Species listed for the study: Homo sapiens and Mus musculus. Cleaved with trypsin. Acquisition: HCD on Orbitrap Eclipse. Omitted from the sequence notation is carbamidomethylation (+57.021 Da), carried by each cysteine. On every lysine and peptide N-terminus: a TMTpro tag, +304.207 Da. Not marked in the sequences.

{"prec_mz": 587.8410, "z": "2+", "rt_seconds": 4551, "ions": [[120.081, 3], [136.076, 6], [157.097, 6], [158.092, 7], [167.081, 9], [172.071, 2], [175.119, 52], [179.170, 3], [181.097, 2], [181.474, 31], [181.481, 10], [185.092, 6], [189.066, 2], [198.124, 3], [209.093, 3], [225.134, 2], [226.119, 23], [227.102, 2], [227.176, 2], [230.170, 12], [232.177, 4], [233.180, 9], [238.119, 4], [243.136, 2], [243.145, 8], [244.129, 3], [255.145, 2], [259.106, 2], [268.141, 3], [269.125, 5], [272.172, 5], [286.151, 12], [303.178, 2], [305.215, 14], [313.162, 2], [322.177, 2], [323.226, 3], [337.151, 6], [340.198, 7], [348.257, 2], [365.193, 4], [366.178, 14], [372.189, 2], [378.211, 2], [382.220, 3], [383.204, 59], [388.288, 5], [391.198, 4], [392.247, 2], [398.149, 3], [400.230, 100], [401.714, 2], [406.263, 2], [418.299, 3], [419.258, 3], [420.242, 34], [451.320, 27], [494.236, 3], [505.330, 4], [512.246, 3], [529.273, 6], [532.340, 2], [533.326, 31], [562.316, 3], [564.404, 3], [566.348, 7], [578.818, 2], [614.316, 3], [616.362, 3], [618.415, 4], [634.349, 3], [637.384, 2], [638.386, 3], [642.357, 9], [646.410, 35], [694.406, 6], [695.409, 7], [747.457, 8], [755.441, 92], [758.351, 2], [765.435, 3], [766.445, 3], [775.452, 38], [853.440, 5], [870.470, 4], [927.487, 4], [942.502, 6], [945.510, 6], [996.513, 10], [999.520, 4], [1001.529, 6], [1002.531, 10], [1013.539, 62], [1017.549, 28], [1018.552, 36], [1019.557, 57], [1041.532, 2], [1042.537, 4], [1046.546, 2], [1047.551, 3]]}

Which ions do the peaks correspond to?
y1-NH3	158.092
y1	175.119
PQ-CO internal	198.124
EP-H2O internal	209.093
PQ internal	226.119
EP internal	227.102
IL internal	227.176
LE internal	243.136
y2-NH3	286.151
y2	303.178
intact tag	305.215
y3-H2O	382.220
y3-NH3	383.204
a1	392.247
y3	400.230
b1	420.242
a2	505.330
y4-NH3	512.246
y4	529.273
b2	533.326
a3	618.415
y5	642.357
b3	646.410
a4	747.457
y6	755.441
b4	775.452

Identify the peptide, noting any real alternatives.
DILEPQR - 99%